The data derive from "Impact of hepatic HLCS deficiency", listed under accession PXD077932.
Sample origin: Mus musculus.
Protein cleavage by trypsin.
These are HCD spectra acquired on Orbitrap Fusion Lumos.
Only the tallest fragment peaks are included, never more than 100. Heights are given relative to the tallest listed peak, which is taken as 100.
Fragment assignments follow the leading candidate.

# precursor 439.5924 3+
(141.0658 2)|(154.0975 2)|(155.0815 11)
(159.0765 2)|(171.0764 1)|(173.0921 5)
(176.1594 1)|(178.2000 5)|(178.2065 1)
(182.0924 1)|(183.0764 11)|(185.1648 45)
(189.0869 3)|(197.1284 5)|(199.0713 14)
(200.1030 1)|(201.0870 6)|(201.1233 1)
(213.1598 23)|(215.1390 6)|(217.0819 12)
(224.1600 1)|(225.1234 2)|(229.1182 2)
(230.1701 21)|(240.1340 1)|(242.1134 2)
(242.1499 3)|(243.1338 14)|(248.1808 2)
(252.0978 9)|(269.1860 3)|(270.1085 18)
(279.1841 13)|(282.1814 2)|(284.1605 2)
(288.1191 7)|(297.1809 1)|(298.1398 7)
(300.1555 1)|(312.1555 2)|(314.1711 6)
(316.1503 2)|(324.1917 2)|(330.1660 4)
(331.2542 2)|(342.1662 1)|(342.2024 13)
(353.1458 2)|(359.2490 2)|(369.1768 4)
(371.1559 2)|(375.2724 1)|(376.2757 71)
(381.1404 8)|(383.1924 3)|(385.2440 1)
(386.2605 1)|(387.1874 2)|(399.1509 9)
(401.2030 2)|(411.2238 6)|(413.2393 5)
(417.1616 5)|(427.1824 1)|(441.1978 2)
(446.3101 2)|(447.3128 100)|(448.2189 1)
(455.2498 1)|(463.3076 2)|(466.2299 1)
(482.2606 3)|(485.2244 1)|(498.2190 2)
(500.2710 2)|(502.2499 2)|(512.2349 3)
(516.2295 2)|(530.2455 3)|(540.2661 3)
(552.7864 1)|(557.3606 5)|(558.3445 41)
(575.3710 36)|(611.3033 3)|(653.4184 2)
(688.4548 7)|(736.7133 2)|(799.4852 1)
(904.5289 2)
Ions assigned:
y1 +K[TMT6plex]	376.2757
y2 +A	447.3128
y2(2+)	224.1600
y3 +Q	575.3710
y4 +I	688.4548
y6 +SE	904.5289
b2 +VI	213.1598
b3 +E	342.2024
b4 +A	413.2393
b5 +S	500.2710
y1-17	359.2490
y3-18	557.3606
y3-17	558.3445
y5-18	799.4852
b3-18	324.1917
b5-18	482.2606
b6-18	611.3033
a2	185.1648
a4	385.2440
internal AS-18	141.0658
internal AS	159.0765
internal EA-28	173.0921
internal EA-18	183.0764
internal SE-28	189.0869
internal SE-18	199.0713
internal QA	200.1030
internal EA	201.0870
internal IE-28	215.1390
internal SE	217.0819
internal IE-18	225.1234
internal IQ	242.1499
internal IE	243.1338
internal EAS-18	270.1085
internal EAS	288.1191
internal SEI-18	312.1555
internal IEA	314.1711
internal SEI	330.1660
internal IEAS	401.2030
internal EASE	417.1616
intact tag	230.1701
Proposed sequence: VIEASEIQAK[TMT6plex] [firm, 99%]
PTMs: a TMT 6/10/11-plex tag on K10
Theoretical neutral mass: 1315.7550 Da
Error: +0.3 ppm
Bonds covered: 8 of 9
Precursor neutral mass: 1315.755 Da